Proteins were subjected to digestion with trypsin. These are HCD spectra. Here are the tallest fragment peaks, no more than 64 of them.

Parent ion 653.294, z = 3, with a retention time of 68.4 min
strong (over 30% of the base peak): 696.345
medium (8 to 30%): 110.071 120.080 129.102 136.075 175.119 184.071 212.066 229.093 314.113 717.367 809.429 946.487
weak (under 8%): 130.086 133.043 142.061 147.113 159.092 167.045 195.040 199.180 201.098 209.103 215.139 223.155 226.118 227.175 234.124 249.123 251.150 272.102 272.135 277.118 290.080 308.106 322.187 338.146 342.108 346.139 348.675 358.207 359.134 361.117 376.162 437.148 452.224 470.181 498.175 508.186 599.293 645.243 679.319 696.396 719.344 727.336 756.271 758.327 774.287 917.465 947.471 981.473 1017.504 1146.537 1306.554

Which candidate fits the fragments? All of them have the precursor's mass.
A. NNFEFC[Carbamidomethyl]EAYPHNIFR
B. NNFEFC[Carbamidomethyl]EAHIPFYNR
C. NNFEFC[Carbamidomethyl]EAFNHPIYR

Answer: B, NNFEFC[Carbamidomethyl]EAHIPFYNR.

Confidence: confident, 99%
Marked peaks: imm. H 110.071, imm. F 120.080, imm. C(cam) 133.043, imm. Y 136.075, y1 175.119, a2 201.098, internal-AH 209.103, b2-NH3 212.066, internal-HI-CO 223.155, b2 229.093, internal-FE-CO 249.123, internal-HI 251.150, y2-NH3 272.135, internal-FE 277.118, internal-C[Carbamidomethyl]E 290.080, internal-FC[Carbamidomethyl] 308.106, internal-AHI 322.187, internal-EAH 338.146, y5++ 348.675, b3-NH3 359.134, internal-C[Carbamidomethyl]EA 361.117, b3 376.162, internal-EFC[Carbamidomethyl] 437.148, y3 452.224, internal-C[Carbamidomethyl]EAH 498.175, internal-FC[Carbamidomethyl]EA 508.186, y4 599.293, y5-NH3 679.319, y5 696.345, y11++ 727.336, y6 809.429, y7 946.487